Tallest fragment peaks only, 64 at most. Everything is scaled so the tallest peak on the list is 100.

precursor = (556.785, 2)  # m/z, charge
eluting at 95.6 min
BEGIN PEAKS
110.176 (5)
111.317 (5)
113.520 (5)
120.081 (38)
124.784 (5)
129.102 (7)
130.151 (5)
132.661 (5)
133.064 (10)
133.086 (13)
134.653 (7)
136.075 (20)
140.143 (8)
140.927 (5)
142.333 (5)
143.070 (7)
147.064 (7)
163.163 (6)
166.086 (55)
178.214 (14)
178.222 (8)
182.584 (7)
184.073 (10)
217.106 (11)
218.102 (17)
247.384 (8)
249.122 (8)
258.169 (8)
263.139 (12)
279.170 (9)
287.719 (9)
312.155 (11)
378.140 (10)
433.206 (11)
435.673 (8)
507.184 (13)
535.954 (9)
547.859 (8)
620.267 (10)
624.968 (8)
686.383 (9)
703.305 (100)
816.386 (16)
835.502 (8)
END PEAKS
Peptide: (-17.03)-QHEELTLLF (prob. 0.95)
Modifications: cyclisation to pyroglutamate on the N-terminus
Calculated mass: 1111.5550 Da
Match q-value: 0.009
Protein match: Angiopoietin-like protein 8 (ANGPTL8, Q6UXH0)
Observed mass: 1111.555 Da
Residues the ladder does not order: Q1-E3, T6-L7
Interpreted peaks: b6-H2O at 703.31, y1 at 166.09, imm. F at 120.08, b7-H2O at 816.39, b4 at 507.18, b3 at 378.14, b5 at 620.27, y2 at 279.17

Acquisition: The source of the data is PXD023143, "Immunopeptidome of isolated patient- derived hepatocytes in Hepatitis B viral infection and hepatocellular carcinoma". The sample was sourced from Homo sapiens. Digestion: none; peptides measured without protease treatment. Instrument and fragmentation method: Orbitrap Fusion Lumos, HCD.